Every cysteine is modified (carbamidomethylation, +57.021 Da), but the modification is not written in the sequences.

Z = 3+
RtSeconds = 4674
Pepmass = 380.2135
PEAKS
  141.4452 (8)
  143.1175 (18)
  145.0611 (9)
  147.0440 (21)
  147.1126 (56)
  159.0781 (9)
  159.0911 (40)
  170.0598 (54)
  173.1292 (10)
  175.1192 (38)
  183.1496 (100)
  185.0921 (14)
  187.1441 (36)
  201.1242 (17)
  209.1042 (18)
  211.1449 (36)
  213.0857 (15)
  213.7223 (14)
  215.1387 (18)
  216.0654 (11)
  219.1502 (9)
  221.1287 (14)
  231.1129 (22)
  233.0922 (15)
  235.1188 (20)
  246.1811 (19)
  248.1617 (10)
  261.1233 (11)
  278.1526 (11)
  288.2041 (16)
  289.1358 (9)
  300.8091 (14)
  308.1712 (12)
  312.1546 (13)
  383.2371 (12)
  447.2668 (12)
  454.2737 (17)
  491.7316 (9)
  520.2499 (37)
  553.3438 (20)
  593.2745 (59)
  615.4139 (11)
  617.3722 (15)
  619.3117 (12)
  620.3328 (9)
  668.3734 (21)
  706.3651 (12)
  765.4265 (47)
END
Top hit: YPLPDVAHVK (99%)
Modified residues: none
Elemental formula: C54H83N13O14
Theoretical neutral mass: 1137.6182 Da
Precursor error: +0.4 ppm
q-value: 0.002
Source protein: Cytochrome c oxidase subunit 4 isoform 1, mitochondrial (Cox4i1, P10888)
Protein positions: 44-53
Taxon: Rattus norvegicus
Neutral mass: 1137.619 Da
Termini: one end was not made by the enzyme
Peak annotations: 147.1126 -> y1, 765.4265 -> y7, 668.3734 -> y6, 553.3438 -> y5, 246.1811 -> y2, 454.2737 -> y4, 383.2371 -> y3, 261.1233 -> b2

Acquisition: Organism: Rattus norvegicus. Conditions of this sample: strain: Sprague-Dawley; material: liver; treatment: none (standard diet alone); dose: 0 mg/kg body weight; medium: standard diet; time: 12 weeks. Enzyme: trypsin. Fragmentation was carried out by HCD, with Q Exactive as the instrument.